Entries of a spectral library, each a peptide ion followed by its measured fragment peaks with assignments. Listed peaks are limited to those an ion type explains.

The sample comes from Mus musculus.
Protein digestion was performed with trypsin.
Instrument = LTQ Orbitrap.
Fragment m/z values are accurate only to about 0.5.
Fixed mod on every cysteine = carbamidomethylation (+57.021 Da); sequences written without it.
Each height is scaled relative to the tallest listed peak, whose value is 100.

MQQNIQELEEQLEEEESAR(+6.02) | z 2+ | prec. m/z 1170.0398
peak 468.33 I=15 [y4]
peak 597.45 I=45 [y5]
peak 615.40 I=30 [b5]
peak 708.43 I=18 [y6-18]
peak 726.51 I=66 [y6]
peak 727.43 I=12 [y6 13C]
peak 837.42 I=16 [y7-18]
peak 855.48 I=83 [y7]
peak 968.53 I=85 [y8]
peak 969.62 I=19 [y8 13C]
peak 985.40 I=17 [b8]
peak 1040.55 I=13 [y17^2]
peak 1096.64 I=57 [y9]
peak 1114.49 I=36 [b9]
peak 1115.48 I=14 [b9 13C]
peak 1225.73 I=83 [y10]
peak 1226.77 I=28 [y10 13C]
peak 1243.68 I=12 [b10]
peak 1336.79 I=15 [y11-18]
peak 1354.75 I=100 [y11]
peak 1355.78 I=29 [y11 13C]
peak 1371.73 I=26 [b11]
peak 1468.06 I=79 [y12]
peak 1468.94 I=19 [y12 13C]
peak 1484.75 I=43 [b12]
peak 1596.89 I=58 [y13]
peak 1597.99 I=11 [y13 13C]
peak 1706.85 I=26 [y14-18]
peak 1724.81 I=52 [y14]
peak 1725.95 I=38 [y14 13C]
peak 1742.67 I=27 [b14]
peak 1838.16 I=24 [y15]
peak 1872.06 I=22 [b15]
Confidence in the match: 0.99

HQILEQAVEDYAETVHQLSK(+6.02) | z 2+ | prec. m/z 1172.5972
peak 618.37 I=39 [y5]
peak 621.39 I=18 [b5]
peak 717.46 I=13 [y6]
peak 749.50 I=18 [b6]
peak 818.42 I=39 [y7]
peak 820.52 I=34 [b7]
peak 919.48 I=68 [b8]
peak 920.54 I=24 [b8 13C]
peak 947.58 I=28 [y8]
peak 996.69 I=63 [b17^2]
peak 1018.47 I=36 [y9]
peak 1048.51 I=61 [b9]
peak 1049.56 I=19 [b9 13C]
peak 1053.26 I=100 [b18^2]
peak 1096.80 I=59 [b19^2]
peak 1104.04 I=14 [y19^2]
peak 1146.58 I=25 [b10-17]
peak 1181.60 I=22 [y10]
peak 1296.59 I=53 [y11]
peak 1297.69 I=20 [y11 13C]
peak 1326.56 I=37 [b11]
peak 1397.67 I=31 [b12]
peak 1398.81 I=23 [b12 13C]
peak 1407.69 I=15 [y12-18]
peak 1425.69 I=73 [y12]
peak 1426.70 I=28 [y12 13C]
peak 1524.81 I=43 [y13]
peak 1525.90 I=33 [y13 13C]
peak 1526.75 I=42 [b13]
peak 1527.70 I=25 [b13 13C]
peak 1595.85 I=31 [y14]
peak 1596.84 I=20 [y14 13C]
peak 1627.82 I=14 [b14]
peak 1726.92 I=31 [b15]
peak 1727.91 I=40 [b15 13C]
peak 1852.73 I=19 [y16]
peak 1853.89 I=16 [y16 13C]
peak 1863.94 I=36 [b16]
peak 1864.97 I=18 [b16 13C]
peak 1966.08 I=21 [y17]
peak 1967.04 I=22 [y17 13C]
Confidence in the match: 0.99

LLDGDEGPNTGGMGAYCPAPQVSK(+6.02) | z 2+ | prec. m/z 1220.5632
peak 564.50 I=70 [y5]
peak 732.48 I=82 [y7]
peak 733.47 I=11 [y7 13C]
peak 875.51 I=24 [y8-17]
peak 892.48 I=100 [y8]
peak 893.64 I=17 [y8 13C]
peak 899.46 I=11 [y18^2]
peak 964.27 I=27 [y19^2]
peak 994.41 I=16 [b10-18]
peak 1012.48 I=18 [b10]
peak 1050.28 I=42 [y21^2]
peak 1055.71 I=44 [y9]
peak 1056.69 I=9 [y9 13C]
peak 1107.47 I=19 [y22^2]
peak 1126.71 I=16 [y10 or b12]
peak 1183.72 I=61 [y11]
peak 1184.75 I=13 [y11 13C]
peak 1257.41 I=9 [b13]
peak 1314.52 I=19 [b14 or y12]
peak 1367.77 I=18 [b15-18]
peak 1368.70 I=11 [b15-18 13C]
peak 1371.83 I=22 [y13]
peak 1428.80 I=65 [y14]
peak 1429.71 I=16 [y14 13C]
peak 1512.76 I=11 [y15-17]
peak 1513.60 I=9 [y15-17 13C]
peak 1548.76 I=28 [b16]
peak 1549.83 I=14 [b16 13C]
peak 1690.68 I=31 [b17-18]
peak 1708.73 I=47 [b17]
peak 1709.79 I=14 [b17 13C]
peak 1740.79 I=32 [y17]
peak 1741.88 I=10 [y17 13C]
peak 1797.87 I=58 [y18]
peak 1798.98 I=18 [y18 13C]
peak 1858.93 I=35 [b19-18]
peak 1876.80 I=59 [b19]
peak 1877.84 I=28 [b19 13C]
Confidence in the match: 0.99

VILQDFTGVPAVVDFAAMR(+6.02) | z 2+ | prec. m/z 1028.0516
peak 601.38 I=3 [y5]
peak 874.50 I=4 [b8]
peak 896.53 I=8 [y8-18]
peak 955.46 I=11 [b9-18]
peak 973.47 I=43 [b9]
peak 974.58 I=8 [b9 13C]
peak 1082.69 I=100 [y10]
peak 1083.70 I=23 [y10 13C]
peak 1238.71 I=13 [y12]
peak 1239.65 I=5 [y12 13C]
peak 1339.77 I=9 [y13 or b13]
Confidence in the match: 0.99

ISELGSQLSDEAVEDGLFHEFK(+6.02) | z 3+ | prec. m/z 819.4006
peak 500.40 I=7 [b5]
peak 713.47 I=5 [y5]
peak 782.00 I=12 [y21^3]
peak 871.68 I=16 [y15^2]
peak 883.38 I=6 [y7]
peak 935.70 I=12 [y16^2]
peak 979.10 I=28 [y17^2]
peak 998.64 I=15 [y8]
peak 999.47 I=6 [y8 13C]
peak 1007.72 I=100 [y18^2]
peak 1064.34 I=51 [y19^2]
peak 1128.89 I=33 [y20^2]
peak 1172.38 I=30 [y21^2]
Confidence in the match: 0.99

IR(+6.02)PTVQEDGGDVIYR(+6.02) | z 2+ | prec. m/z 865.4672
peak 259.27 I=5 [b2-17]
peak 276.32 I=5 [b2]
peak 327.32 I=4 [y2-17]
peak 555.31 I=12 [b5-18]
peak 556.44 I=78 [y4]
peak 557.54 I=9 [y4 13C]
peak 701.60 I=4 [b6]
peak 728.14 I=9 [y13^2]
peak 785.45 I=88 [y7]
peak 786.51 I=14 [y7 13C]
peak 802.62 I=4 [a7]
peak 830.66 I=13 [b7]
peak 856.72 I=34 [p-18^2]
peak 900.52 I=14 [y8]
peak 901.54 I=5 [y8 13C]
peak 928.52 I=4 [b8-17]
peak 945.62 I=100 [b8]
peak 946.61 I=23 [b8 13C]
peak 1029.58 I=5 [y9]
peak 1140.63 I=5 [y10-17]
peak 1174.62 I=84 [b11]
peak 1175.67 I=23 [b11 13C]
peak 1273.61 I=7 [b12]
peak 1386.68 I=8 [b13]
peak 1436.78 I=4 [y13-18]
peak 1454.68 I=40 [y13]
peak 1455.82 I=14 [y13 13C]
peak 1549.80 I=10 [b14]
Confidence in the match: 0.99